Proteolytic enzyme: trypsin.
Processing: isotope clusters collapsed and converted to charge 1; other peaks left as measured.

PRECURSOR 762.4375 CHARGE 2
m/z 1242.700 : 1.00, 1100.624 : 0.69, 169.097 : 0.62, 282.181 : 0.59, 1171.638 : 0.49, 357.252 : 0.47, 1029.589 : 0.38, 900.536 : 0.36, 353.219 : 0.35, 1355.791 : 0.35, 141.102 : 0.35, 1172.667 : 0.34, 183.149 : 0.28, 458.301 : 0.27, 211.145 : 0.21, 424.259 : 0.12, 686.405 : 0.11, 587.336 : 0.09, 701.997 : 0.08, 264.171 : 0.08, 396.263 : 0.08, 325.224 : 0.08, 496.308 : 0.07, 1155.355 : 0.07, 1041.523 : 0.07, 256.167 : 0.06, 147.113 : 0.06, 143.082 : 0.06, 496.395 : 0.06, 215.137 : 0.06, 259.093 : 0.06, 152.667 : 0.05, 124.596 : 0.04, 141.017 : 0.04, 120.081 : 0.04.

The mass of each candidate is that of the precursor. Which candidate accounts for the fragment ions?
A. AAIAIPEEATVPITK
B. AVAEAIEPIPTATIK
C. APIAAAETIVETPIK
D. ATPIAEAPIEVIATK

C

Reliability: 99%
Interpreted peaks:
141.102,a2
143.082,int. AA
147.113,y1
169.097,b2
183.149,int. PI-CO
211.145,int. PI
256.167,int. IAA
264.171,b3-H2O
282.181,b3
325.224,a4
353.219,b4
357.252,y3
396.263,a5
424.259,b5
458.301,y4
587.336,y5
686.405,y6
900.536,y8
1029.589,y9
1100.624,y10
1171.638,y11
1242.700,y12
1355.791,y13